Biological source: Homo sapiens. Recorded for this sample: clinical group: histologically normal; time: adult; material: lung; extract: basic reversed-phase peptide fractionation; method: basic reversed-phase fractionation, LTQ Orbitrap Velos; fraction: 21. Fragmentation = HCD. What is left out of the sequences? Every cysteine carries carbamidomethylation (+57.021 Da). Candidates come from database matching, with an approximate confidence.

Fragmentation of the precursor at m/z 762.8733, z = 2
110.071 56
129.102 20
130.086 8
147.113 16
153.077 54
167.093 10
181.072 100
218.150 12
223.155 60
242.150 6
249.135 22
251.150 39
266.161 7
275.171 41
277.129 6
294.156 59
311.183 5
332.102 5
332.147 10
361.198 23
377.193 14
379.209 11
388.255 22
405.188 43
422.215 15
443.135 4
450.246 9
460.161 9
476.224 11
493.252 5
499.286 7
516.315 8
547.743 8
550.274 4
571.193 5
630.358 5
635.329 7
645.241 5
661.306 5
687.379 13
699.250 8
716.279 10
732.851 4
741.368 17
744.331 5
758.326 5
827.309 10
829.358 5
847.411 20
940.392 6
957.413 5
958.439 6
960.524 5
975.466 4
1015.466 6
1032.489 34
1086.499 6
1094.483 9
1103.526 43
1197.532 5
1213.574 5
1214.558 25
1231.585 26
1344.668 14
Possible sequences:
* [Carbamyl]-HLQAGQCGNQIGAK: 50%
* [Carbamyl]-HIQAGQCGNQIGAK: 50%
Mass alone cannot separate the I and L versions.
Precursor neutral mass: 1523.732 Da
Fragment assignments (best match):
- y1 +K, 147.113
- y2 +A, 218.150
- y3 +G, 275.171
- y4 +I, 388.255
- y5 +Q, 516.315
- y6 +N, 630.358
- y7 +G, 687.379
- y8 +C, 847.411
- y9 +Q, 975.466
- y10 +G, 1032.489
- y11 +A, 1103.526
- y12 +Q, 1231.585
- y13 +L, 1344.668
- b1 +[Carbamyl]-H, 181.072
- b2 +L, 294.156
- b3 +Q, 422.215
- b4 +A, 493.252
- b5 +G, 550.274
- y1-H2O, 129.102
- y1-NH3, 130.086
- y5-NH3, 499.286
- y9-NH3, 958.439
- y10-NH3, 1015.466
- y11-NH3, 1086.499
- y12-NH3, 1214.558
- b3-NH3, 405.188
- b4-NH3, 476.224
- b6-NH3, 661.306
- a1, 153.077
- a2, 266.161
- internal-LQ, 242.150
- internal-CGN, 332.102
- internal-QCGN, 460.161
- imm(H), 110.071